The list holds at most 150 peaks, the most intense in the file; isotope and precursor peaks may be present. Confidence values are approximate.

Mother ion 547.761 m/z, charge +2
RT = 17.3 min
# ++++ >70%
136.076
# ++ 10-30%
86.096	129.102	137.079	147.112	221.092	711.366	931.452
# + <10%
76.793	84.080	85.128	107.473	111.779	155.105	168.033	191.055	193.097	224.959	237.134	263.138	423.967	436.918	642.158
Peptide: YGYGGSYLSK (90%)
PTMs: none
Calculated mass: 1093.5080 Da
Explained intensity: 69%
Backbone bonds with an ion: 4 of 9
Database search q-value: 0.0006
Order taken from the database: G4-S9
Fragment assignments:
| m/z | ion |
|---|---|
| 147.112 | y(1) |
| 711.366 | y(7) |
| 931.452 | y(9) |
| 221.092 | b(2) |
| 129.102 | y(1)-H2O |
| 193.097 | a(2) |
| 84.080 | imm. K-NH3 |
| 86.096 | imm. L/I |
| 136.076 | imm. Y |
| 137.079 | imm. Y isotope |

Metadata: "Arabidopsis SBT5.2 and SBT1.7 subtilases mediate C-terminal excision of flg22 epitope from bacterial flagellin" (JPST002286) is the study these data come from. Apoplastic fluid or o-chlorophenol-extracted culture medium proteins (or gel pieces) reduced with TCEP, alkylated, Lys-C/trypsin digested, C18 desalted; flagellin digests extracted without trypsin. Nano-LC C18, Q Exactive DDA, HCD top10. The peptides come from proteins digested with trypsin. Tandem mass spectra were obtained on Q Exactive by means of HCD fragmentation.